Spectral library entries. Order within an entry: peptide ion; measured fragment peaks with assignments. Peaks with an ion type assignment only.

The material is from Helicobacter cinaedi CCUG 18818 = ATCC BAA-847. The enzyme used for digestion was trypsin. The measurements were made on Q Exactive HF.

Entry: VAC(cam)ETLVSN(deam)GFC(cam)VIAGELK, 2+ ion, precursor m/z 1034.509
(133.043,27) imm C(cam)
(171.113,8) b2
(215.139,8) internal-TL
(232.075,18) internal-AC(cam)
(260.197,17) y2
(290.080,31) internal-C(cam)E
(331.143,27) b3
(361.116,16) internal-AC(cam)E
(373.117,36) internal-C(cam)ET-H2O
(391.128,30) internal-C(cam)ET
(446.261,29) y4
(460.184,10) b4
(462.164,11) internal-AC(cam)ET
(504.212,8) internal-C(cam)ETL
(517.298,55) y5
(543.223,21) b5-H2O
(561.232,13) b5
(630.385,31) y6
(646.322,9) a6
(656.307,29) b6-H2O
(674.318,25) b6
(729.456,10) y7
(889.488,13) y8
(1093.570,34) y10
(1208.598,38) y11
(1295.631,100) y12
(1394.700,39) y13
(1507.786,12) y14
(1608.828,7) y15
How sure: near certain, 99%

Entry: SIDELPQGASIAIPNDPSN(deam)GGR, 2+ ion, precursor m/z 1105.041
(173.128,6) a2
(201.123,6) b2
(226.118,11) internal-PQ
(245.077,15) internal-DE
(283.140,7) internal-PQG
(289.161,44) y3
(316.150,11) b3
(354.177,18) internal-PQGA
(358.158,10) internal-IDE
(386.180,3) y4-H2O
(404.188,11) y4
(417.198,5) a4
(427.182,10) b4-H2O
(441.210,6) internal-PQGAS
(445.193,17) b4
(530.282,5) a5
(540.265,4) b5-H2O
(554.295,4) internal-PQGASI
(558.277,4) b5
(570.264,3) y6-H2O
(588.273,91) y6
(826.405,5) y17^2
(896.383,3) y9-H2O
(897.373,4) y9-NH3
(911.446,3) b9
(914.395,100) y9
(1027.480,11) y10
(1098.517,17) y11
(1211.601,5) y12
(1298.633,9) y13
(1426.691,6) y15
(1651.803,15) y17
How sure: near certain, 99%

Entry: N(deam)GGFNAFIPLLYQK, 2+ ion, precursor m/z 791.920
(120.081,69) imm F
(129.103,11) y1-H2O
(136.076,12) imm Y
(147.112,13) y1
(173.056,12) b2
(186.088,10) internal-NA
(211.144,13) internal-IP
(230.077,32) b3
(257.161,9) y2-H2O
(258.144,10) y2-NH3
(262.120,11) internal-FN
(275.171,15) y2
(292.129,9) internal-YQ
(324.229,28) internal-IPL
(333.156,19) internal-FNA
(438.234,34) y3
(474.161,13) b5-NH3
(487.292,12) internal-PLLY
(545.202,17) b6-NH3
(551.321,17) y4
(562.221,9) b6
(615.350,11) internal-PLLYQ
(761.456,100) y6
(874.537,28) y7
How sure: very likely, 95%

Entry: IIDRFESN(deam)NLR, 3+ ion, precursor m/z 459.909
(120.081,5) imm F
(158.092,7) y1-NH3
(175.119,29) y1
(199.181,34) a2
(271.176,5) y2-NH3
(272.136,6) internal-DR
(288.203,12) y2
(385.219,14) y3-NH3
(402.246,57) y3
(500.250,4) y4-NH3
(510.251,10) y8-NH3^2
(517.274,13) y4
(518.762,45) y8^2
(520.253,5) internal-RFES
(548.247,7) internal-DRFE
(567.271,5) y9-H2O^2
(567.767,8) y9-NH3^2
(576.276,82) y9^2
(604.306,23) y5
(623.811,4) y10-H2O^2
(624.305,5) y10-NH3^2
(632.818,100) y10^2
(733.351,8) y6
(863.390,21) y7-NH3
(880.415,17) y7
(1134.509,4) y9-NH3
How sure: very likely, 95%

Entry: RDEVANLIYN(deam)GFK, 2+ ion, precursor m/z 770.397
(120.081,69) imm F
(129.102,89) y1-H2O
(130.087,33) y1-NH3
(136.076,48) imm Y
(147.113,66) y1
(272.135,14) b2
(294.181,36) y2
(351.203,98) y3
(401.179,16) b3
(448.219,13) y4-H2O
(466.230,100) y4
(629.293,62) y5
(685.327,48) b6
(761.391,34) parent-H2O^2
(781.382,14) b7-NH3
(798.410,75) b7
(883.502,64) a8
(911.497,79) b8
(1046.564,58) a9
(1074.557,46) b9
(1189.585,81) b10
(1246.605,30) b11
(1365.669,18) y12-H2O
How sure: near certain, 99%

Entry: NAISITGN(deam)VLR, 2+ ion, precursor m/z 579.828
(158.093,47) a2
(173.128,4) internal-IS-CO
(175.119,18) y1
(186.087,46) b2
(201.123,8) internal-IS
(271.175,6) a3
(281.161,6) b3-H2O
(282.144,10) b3-NH3
(288.203,4) y2
(299.171,32) b3
(368.193,12) b4-H2O
(387.271,64) y3
(502.297,11) y4
(559.320,19) y5
(660.369,43) y6
(773.452,20) y7
(842.468,4) y8-H2O
(860.484,100) y8
(973.569,24) y9
How sure: near certain, 99%